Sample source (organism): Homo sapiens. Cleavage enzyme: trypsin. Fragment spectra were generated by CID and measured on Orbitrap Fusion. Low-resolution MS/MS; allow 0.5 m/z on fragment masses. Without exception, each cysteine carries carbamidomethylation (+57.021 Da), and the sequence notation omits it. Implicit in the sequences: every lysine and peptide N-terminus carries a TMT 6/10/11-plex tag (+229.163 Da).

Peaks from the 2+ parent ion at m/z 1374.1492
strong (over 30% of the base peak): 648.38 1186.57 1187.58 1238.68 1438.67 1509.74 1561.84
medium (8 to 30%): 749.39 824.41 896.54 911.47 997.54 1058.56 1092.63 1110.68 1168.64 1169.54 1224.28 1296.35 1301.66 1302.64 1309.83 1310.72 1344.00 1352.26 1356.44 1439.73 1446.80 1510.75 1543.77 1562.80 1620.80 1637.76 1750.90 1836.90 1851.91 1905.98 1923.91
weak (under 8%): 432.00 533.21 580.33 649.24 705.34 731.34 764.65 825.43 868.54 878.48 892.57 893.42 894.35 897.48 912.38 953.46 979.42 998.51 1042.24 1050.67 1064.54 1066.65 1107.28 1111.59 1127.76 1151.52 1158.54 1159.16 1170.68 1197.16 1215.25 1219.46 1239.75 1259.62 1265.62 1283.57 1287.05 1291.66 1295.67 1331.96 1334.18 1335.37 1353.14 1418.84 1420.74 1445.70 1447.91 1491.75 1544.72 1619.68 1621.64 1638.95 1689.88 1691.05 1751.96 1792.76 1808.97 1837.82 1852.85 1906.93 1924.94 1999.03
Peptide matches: {"AMTDTFTLQAHDQFSPFSSSSGR": "99%"}
Mods: only the fixed ones | Chemical formula: C116[13C]4H180N31[15N]O40S | Theoretical neutral mass: 2746.2860 Da | Matched intensity: 86% | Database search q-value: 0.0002 | Source protein: Methylcrotonoyl-CoA carboxylase subunit alpha, mitochondrial (MCCC1, Q96RQ3) | Protein's organism: Homo sapiens | Observed mass: 2746.284 Da | Residues whose order the peaks leave open: P16-F17, S18-R23
Annotation:
* 533.21 = b3
* 580.33 = y6
* 648.38 = b4
* 649.24 = b4 isotope
* 731.34 = b5-H2O
* 749.39 = b5
* 824.41 = y8
* 825.43 = y8 isotope
* 868.54 = a6
* 878.48 = b6-H2O
* 893.42 = y9-H2O
* 894.35 = y9-H2O isotope
* 896.54 = b6
* 897.48 = b6 isotope
* 911.47 = y9
* 912.38 = y9 isotope
* 997.54 = b7
* 998.51 = b7 isotope
* 1050.67 = y19^2
* 1058.56 = y10
* 1092.63 = b8-H2O
* 1110.68 = b8
* 1111.59 = b8 isotope
* 1158.54 = y21^2
* 1168.64 = y11-H2O
* 1169.54 = y11-NH3
* 1170.68 = y11-NH3 isotope
* 1186.57 = y11
* 1187.58 = y11 isotope
* 1224.28 = y22^2
* 1238.68 = b9
* 1239.75 = b9 isotope
* 1283.57 = y12-H2O
* 1291.66 = b10-H2O
* 1301.66 = y12
* 1302.64 = y12 isotope
* 1309.83 = b10
* 1310.72 = b10 isotope
* 1418.84 = a11
* 1420.74 = y13-H2O
* 1438.67 = y13
* 1439.73 = y13 isotope
* 1446.80 = b11
* 1447.91 = b11 isotope
* 1491.75 = y14-H2O
* 1509.74 = y14
* 1510.75 = y14 isotope
* 1543.77 = b12-H2O
* 1561.84 = b12
* 1562.80 = b12 isotope
* 1619.68 = y15-H2O
* 1620.80 = y15-NH3
* 1621.64 = y15-NH3 isotope
* 1637.76 = y15
* 1638.95 = y15 isotope
* 1689.88 = b13
* 1691.05 = b13 isotope
* 1750.90 = y16
* 1751.96 = y16 isotope
* 1808.97 = a14
* 1836.90 = b14
* 1837.82 = b14 isotope
* 1851.91 = y17
* 1852.85 = y17 isotope
* 1905.98 = b15-H2O
* 1923.91 = b15
* 1924.94 = b15 isotope
* 1999.03 = y18